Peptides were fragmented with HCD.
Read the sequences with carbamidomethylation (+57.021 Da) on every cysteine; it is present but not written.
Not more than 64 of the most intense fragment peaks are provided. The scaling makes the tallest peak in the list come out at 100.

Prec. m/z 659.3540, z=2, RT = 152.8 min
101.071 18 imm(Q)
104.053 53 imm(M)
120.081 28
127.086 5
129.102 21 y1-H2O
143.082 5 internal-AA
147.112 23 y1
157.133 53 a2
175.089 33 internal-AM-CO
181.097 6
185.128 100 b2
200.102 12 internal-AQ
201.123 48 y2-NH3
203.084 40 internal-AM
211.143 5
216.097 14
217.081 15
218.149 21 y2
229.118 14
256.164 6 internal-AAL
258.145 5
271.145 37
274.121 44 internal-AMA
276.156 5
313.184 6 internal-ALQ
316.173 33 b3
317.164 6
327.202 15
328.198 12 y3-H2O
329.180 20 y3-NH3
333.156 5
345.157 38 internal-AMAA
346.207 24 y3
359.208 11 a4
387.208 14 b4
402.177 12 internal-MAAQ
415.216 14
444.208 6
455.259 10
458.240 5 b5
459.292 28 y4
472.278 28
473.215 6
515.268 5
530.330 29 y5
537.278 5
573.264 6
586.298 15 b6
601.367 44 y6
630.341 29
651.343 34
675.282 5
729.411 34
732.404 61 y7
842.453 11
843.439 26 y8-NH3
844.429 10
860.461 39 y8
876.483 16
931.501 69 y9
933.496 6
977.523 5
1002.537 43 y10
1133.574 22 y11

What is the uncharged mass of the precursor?
Applying (m/z − 1.00728) × 2 yields 1316.693 Da.

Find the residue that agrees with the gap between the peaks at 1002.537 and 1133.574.
The residue mass of methionine (M) is 131.040, which matches the gap of 131.037.

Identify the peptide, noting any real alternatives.
IAMAAQMAALQAK (prob. 0.99)
Likely co-fragmented peptide: DINTFVGTPVEK (2+, m/z 660.35): 229.118: b2, 276.156: y2, 444.208: b4, 472.278: y4, 630.341: y6, 729.411: y7, 876.483: y8, 977.523: y9